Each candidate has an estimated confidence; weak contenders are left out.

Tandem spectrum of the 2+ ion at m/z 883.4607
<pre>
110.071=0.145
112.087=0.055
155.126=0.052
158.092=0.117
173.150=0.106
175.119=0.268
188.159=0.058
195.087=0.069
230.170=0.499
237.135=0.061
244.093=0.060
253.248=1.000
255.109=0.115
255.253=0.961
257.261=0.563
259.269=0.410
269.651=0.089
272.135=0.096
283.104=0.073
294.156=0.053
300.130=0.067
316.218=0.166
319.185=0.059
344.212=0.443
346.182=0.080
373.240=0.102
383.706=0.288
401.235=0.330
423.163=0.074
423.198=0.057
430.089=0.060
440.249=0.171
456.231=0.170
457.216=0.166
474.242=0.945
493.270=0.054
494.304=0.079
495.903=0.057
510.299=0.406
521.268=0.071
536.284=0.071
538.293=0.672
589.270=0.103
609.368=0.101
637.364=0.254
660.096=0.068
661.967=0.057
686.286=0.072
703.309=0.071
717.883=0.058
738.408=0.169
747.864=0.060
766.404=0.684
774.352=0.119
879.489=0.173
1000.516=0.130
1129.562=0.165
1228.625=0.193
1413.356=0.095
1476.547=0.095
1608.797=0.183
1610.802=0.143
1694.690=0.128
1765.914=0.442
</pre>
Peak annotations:
H immonium: 110.071
R-17 immonium: 112.087
y1-17: 158.092
y1: 175.119
int(GH): 195.087
whole tag: 230.170
int(HV): 237.135
int(DQ): 244.093
y2-17: 272.135
int(GHV): 294.156
int(QGN): 300.130
a1: 316.218
b1: 344.212
y3: 346.182
a2: 373.240
b2: 401.235
int(GHVE): 423.198
y4-18: 456.231
y4-17: 457.216
y4: 474.242
a3: 510.299
b3-17: 521.268
b3: 538.293
y5: 589.270
a4: 609.368
b4: 637.364
y6-17: 686.286
y6: 703.309
a5: 738.408
b5: 766.404
y7: 774.352
b6: 879.489
y9: 1000.516
y10: 1129.562
y11: 1228.625
parent: 1765.914
Shortlist:
- [TMT6plex]-NGHVEIIANDQGNR	very strong
Calculated monoisotopic mass: 1764.9070 Da; Matched intensity: 60%; Bonds covered: 12 of 13; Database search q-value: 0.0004; Residues the ladder does not order: G12-N13

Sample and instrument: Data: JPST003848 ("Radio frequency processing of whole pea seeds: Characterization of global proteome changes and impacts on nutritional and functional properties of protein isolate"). The biological material was derived from Lathyrus oleraceus subsp. oleraceus. Proteolysis: trypsin. Spectra from Q Exactive.